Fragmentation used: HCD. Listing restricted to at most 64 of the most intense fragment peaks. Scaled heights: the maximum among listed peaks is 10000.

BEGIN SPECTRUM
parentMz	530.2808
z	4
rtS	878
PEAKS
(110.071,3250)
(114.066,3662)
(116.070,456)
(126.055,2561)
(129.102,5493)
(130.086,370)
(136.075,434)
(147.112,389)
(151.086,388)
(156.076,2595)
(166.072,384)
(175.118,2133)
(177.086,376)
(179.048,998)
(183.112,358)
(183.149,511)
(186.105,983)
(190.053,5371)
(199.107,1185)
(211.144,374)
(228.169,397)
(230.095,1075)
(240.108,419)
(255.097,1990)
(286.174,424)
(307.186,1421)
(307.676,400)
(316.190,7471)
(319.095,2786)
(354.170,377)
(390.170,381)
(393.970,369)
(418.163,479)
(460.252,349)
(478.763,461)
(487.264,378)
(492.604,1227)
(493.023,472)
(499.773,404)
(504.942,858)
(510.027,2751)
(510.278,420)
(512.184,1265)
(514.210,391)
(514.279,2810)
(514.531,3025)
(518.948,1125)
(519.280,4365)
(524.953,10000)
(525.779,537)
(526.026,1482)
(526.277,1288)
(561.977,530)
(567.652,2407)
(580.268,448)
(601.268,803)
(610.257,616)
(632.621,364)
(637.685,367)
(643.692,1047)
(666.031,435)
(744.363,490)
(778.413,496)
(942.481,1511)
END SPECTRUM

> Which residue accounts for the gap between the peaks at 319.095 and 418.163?
With a residue mass of 99.068, valine (V) matches the gap of 99.068.

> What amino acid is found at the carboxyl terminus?
Arginine (R)

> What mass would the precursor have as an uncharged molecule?
Neutral mass: 2117.094 Da; formula: (m/z − 1.00728) × 4.

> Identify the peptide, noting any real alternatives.
(+42.01)-M(+15.99)EVKPPPGRPQPDSGRRR
Assignment confidence: high

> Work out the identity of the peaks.
175.118 (y1 +R), 316.190 (y5++), 460.252 (y12+++), 492.604 (y13+++ +P), 524.953 (y14+++ +P), 567.652 (y15+++ +K), 643.692 (y17+++ +EV), 190.053 (b1 +(+42.01)-M(+15.99)), 319.095 (b2 +E), 418.163 (b3 +V), 744.363 (b13++), 307.186 (y5-H2O++), 307.676 (y5-NH3++), 526.277 (y9-NH3++), 778.413 (y14-NH3++), 255.097 (b2-CH4SO), 390.170 (a3), 514.279 (prec-CH4SO++++), 526.026 (prec-NH3++++), 228.169 (VK internal), 514.531 (prec-CH4SO++++ M+1)